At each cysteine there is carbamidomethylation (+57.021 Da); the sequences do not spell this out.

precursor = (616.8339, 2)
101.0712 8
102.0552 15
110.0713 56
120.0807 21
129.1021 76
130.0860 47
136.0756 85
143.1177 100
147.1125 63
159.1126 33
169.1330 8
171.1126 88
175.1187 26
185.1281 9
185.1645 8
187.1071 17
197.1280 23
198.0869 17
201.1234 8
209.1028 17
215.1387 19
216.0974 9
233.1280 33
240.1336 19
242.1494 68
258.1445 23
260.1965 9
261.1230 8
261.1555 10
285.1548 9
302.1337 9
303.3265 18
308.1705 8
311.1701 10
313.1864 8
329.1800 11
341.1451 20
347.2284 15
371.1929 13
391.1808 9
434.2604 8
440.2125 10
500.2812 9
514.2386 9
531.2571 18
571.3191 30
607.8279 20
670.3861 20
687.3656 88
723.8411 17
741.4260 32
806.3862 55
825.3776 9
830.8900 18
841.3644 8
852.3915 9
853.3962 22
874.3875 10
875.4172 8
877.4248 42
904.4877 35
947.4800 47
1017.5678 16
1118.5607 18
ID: QSIYAVSHSLK (almost certain)
Modifications: none; Monoisotopic mass: 1231.6561 Da; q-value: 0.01; Measured neutral mass: 1231.653 Da
Peak labels: 101.07 (a1), 110.07 (immonium H), 129.10 (y1-H2O), 130.09 (y1-NH3), 136.08 (immonium Y), 147.11 (y1), 198.09 (b2-H2O), 216.10 (b2), 240.13 (internal AVS-H2O), 258.14 (internal AVS), 260.20 (y2), 311.17 (b3-H2O), 329.18 (b3), 347.23 (y3), 500.28 (y9-H2O(2+)), 571.32 (y5), 607.83 (precursor-H2O(2+)), 670.39 (y6), 741.43 (y7), 904.49 (y8), 1017.57 (y9)

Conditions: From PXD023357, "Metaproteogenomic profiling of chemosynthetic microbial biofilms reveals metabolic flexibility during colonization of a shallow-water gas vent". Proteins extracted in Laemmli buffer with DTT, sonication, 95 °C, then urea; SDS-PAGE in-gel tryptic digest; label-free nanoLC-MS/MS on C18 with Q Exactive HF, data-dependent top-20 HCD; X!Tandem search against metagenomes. Sample conditions: organism: microbial mat metagenome (Epsilon- and Gammaproteobacteria); material: filamentous microbial biofilm; setting: shallow-water marine gas vent, about 3 m depth; extract: total protein, Laemmli buffer and urea, in-gel trypsin digest; method: label-free nanoLC-MS/MS, C18, Q Exactive HF, data-dependent acquisition. Enzymatic digestion was performed using trypsin.